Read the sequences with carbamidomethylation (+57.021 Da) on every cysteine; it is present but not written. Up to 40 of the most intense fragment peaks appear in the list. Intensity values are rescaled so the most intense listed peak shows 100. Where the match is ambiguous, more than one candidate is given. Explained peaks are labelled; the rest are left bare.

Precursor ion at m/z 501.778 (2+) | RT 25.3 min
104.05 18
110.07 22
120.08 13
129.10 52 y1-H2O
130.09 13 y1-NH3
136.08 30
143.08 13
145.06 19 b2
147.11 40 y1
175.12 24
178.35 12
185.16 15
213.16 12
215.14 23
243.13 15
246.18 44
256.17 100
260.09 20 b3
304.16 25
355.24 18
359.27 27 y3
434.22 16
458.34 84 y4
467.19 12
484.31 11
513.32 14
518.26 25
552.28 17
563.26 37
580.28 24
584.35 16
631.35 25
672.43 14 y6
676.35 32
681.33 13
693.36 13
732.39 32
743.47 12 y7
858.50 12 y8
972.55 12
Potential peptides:
1. SGDADVVVLK - confident
Share of listed intensity explained: 30%
Observed mass: 1001.541 Da
Specificity: one end was not made by the enzyme
Order not fixed by the main ion series: S1-G2, D5-V6, V8-L9

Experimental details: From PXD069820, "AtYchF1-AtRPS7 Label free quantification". Species: Arabidopsis thaliana. Sample details: material: whole seedlings; time: 11 days old. Digestion protease: trypsin. Note that the data were acquired on Orbitrap Fusion Lumos with HCD fragmentation.